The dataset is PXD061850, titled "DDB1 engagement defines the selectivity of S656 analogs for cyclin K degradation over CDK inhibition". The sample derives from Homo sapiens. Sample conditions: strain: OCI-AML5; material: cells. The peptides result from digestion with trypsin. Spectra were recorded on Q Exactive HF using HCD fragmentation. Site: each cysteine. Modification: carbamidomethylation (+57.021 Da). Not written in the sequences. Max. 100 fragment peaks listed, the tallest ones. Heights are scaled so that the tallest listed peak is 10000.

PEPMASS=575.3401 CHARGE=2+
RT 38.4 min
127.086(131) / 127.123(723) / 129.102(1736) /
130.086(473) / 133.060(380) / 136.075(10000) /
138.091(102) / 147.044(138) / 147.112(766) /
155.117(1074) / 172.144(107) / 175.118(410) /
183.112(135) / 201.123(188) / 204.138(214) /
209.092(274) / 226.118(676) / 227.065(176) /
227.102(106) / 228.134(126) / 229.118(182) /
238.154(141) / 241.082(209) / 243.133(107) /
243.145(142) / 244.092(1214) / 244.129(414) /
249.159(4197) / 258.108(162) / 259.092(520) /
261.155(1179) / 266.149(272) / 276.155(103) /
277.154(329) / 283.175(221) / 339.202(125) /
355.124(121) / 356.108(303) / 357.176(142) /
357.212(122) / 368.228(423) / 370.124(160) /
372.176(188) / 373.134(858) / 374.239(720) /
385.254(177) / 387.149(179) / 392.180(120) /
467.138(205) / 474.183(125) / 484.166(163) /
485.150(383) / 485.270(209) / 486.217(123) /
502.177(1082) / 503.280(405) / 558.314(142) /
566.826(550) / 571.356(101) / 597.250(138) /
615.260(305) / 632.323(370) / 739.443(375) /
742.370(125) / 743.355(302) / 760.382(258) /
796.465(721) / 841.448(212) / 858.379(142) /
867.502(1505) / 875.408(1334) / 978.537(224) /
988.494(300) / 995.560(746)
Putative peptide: (+26.02)-KQAGPASVPLR - probable
Calculated mass: 1148.6666 Da
Share of listed intensity explained: 18%
Cleavages seen: 7 of 10
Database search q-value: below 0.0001
Protein: Protein disulfide-isomerase A3 (PDIA3, P30101)
Location: 130-140
Neutral mass: 1148.666 Da
Fragment annotation:
y1	175.118
y3	385.254
y5	571.356
y7	739.443
y8	796.465
y9	867.502
y10	995.560
b1	155.117
b2	283.175
y3-NH3	368.228
y10-NH3	978.537
b2-NH3	266.149
a1	127.123
precursor-NH3++	566.826